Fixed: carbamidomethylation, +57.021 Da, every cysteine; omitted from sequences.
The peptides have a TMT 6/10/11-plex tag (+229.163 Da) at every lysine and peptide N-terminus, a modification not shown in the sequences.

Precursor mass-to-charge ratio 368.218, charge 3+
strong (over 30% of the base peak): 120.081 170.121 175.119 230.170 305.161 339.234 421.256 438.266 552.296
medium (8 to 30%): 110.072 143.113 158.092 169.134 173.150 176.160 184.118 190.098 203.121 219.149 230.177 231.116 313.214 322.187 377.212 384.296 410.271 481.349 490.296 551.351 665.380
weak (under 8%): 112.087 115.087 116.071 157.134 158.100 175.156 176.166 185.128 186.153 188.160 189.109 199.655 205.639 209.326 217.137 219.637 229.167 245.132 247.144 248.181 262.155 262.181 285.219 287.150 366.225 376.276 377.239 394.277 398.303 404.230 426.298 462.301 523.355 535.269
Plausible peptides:
1) HALMVFR - almost certain, 99%
Theoretical neutral mass: 1101.6320 Da
Bond coverage: 6 of 6
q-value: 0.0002
Measured neutral mass: 1101.632 Da
Peak annotations: 230.170 (tag ion) | 438.266 (b2) | 175.119 (y1) | 120.081 (immonium F) | 552.296 (y4) | 305.161 (y2-NH3) | 339.234 (a1) | 421.256 (y3) | 184.118 (b1++) | 203.121 (MV-CO internal) | 322.187 (y2) | 158.092 (y1-NH3) | 110.072 (immonium H) | 410.271 (a2) | 219.149 (VF-CO internal) | 551.351 (b3) | 231.116 (MV internal) | 665.380 (y5) | 157.134 (AL-CO internal) | 247.144 (VF internal) | 112.087 (immonium R-NH3) | 219.637 (b2++) | 404.230 (y3-NH3) | 217.137 (LM-CO internal) | 245.132 (LM internal) | 523.355 (a3) | 185.128 (AL internal) | 535.269 (y4-NH3)

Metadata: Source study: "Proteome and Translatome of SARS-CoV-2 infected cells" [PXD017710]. The origin of the sample is Homo sapiens. Enzyme: trypsin. MS instrument: Q Exactive HF | fragmentation: HCD.